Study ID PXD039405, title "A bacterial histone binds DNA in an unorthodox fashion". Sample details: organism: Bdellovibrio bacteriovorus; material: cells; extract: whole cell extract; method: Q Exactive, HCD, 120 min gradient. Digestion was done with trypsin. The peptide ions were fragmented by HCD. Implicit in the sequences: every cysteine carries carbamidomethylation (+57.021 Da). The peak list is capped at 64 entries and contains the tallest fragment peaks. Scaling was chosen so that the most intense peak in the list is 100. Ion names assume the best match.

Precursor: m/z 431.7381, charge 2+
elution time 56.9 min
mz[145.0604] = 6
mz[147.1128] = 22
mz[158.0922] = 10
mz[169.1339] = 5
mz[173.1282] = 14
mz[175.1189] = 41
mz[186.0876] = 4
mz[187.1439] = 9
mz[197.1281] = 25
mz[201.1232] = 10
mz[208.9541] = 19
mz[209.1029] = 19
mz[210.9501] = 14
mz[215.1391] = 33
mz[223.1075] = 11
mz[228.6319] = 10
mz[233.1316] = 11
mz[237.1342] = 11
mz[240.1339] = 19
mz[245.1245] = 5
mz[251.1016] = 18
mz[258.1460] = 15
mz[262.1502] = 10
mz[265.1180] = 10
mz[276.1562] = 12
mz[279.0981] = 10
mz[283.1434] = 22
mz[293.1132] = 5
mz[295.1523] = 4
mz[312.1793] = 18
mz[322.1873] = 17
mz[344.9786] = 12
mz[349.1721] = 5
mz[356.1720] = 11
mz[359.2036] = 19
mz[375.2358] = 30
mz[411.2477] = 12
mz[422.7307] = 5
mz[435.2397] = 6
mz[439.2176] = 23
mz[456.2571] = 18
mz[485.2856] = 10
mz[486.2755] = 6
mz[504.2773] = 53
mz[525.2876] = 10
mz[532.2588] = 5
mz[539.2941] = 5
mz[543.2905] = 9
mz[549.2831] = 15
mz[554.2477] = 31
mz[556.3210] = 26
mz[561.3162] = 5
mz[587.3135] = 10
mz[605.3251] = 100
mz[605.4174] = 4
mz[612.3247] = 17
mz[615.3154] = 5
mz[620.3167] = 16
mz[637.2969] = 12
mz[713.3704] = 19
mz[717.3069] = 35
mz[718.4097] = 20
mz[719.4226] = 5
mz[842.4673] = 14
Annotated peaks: b2 (145.0604), y1-17 (158.0922), y1 (175.1189), b3-18 (240.1339), y2-17 (245.1245), b3 (258.1460), y2 (262.1502), y3 (375.2358), precursor-18^2 (422.7307), y4 (504.2773), y5-18 (587.3135), y5 (605.3251), y6 (718.4097)
Assignment: GSLTELSR (probable, 90%)
Elemental formula: C35H63N11O14
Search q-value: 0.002
Species: Bdellovibrio bacteriovorus
Precursor neutral mass: 861.462 Da